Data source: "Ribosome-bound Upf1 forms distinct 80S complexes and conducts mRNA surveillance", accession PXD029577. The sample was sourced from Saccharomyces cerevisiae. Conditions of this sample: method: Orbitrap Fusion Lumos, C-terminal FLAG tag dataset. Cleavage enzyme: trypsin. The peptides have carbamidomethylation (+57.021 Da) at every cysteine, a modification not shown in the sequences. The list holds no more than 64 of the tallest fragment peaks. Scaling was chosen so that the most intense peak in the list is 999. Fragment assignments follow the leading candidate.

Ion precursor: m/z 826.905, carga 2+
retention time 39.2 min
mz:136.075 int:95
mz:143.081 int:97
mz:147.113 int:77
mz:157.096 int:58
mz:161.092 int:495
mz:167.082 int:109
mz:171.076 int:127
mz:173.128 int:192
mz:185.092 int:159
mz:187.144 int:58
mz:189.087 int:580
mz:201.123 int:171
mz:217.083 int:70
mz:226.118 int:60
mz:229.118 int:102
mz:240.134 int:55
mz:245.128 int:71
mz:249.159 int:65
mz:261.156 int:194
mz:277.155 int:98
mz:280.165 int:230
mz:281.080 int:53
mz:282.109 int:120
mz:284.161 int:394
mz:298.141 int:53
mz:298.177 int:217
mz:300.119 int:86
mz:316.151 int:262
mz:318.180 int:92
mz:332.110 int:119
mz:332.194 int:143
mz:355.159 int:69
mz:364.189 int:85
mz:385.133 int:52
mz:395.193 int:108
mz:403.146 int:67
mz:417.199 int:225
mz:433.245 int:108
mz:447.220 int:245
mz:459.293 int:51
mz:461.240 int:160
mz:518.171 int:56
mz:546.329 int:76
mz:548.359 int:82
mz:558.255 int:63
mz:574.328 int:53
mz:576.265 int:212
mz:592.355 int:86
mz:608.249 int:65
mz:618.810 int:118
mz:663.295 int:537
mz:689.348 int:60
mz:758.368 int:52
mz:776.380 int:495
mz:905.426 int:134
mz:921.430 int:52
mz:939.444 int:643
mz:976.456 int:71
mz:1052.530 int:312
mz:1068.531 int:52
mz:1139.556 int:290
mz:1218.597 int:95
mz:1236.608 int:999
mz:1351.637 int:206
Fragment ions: 147.113 y1 | 261.156 y2 | 332.194 y3 | 447.220 y4 | 576.265 y5 | 663.295 y6 | 776.380 y7 | 939.444 y8 | 1052.530 y9 | 1139.556 y10 | 1236.608 y11 | 618.810 y11 2+ | 1351.637 y12 | 189.087 b2 | 417.199 b4 | 558.255 y5-H2O | 758.368 y7-H2O | 921.430 y8-H2O | 1218.597 y11-H2O | 171.076 b2-H2O | 284.161 b3-H2O | 161.092 a2 | 157.096 internal PS-CO | 167.082 internal PS-H2O | 173.128 internal SL-CO | 185.092 internal PS | 201.123 internal SL | 217.083 internal SE | 229.118 internal LD | 249.159 internal LY-CO | 277.155 internal LY | 280.165 internal PSL-H2O | 282.109 internal DPS-H2O | 298.141 internal SLD-H2O | 298.177 internal PSL | 300.119 internal DPS | 316.151 internal SLD | 332.110 internal SED | 364.189 internal SLY | 403.146 internal SEDA | 461.240 internal PSLY | 574.328 internal PSLYL | 136.075 immonium Y
Suggested sequence: TSLDPSLYLSEDANK [0.99]
Molecular formula: C71H113N17O28 | Calculated mass: 1651.7941 Da | Bonds covered: 13 of 14 | Species: Saccharomyces cerevisiae | Observed mass: 1651.795 Da | Stretches of unproven order: T1-S2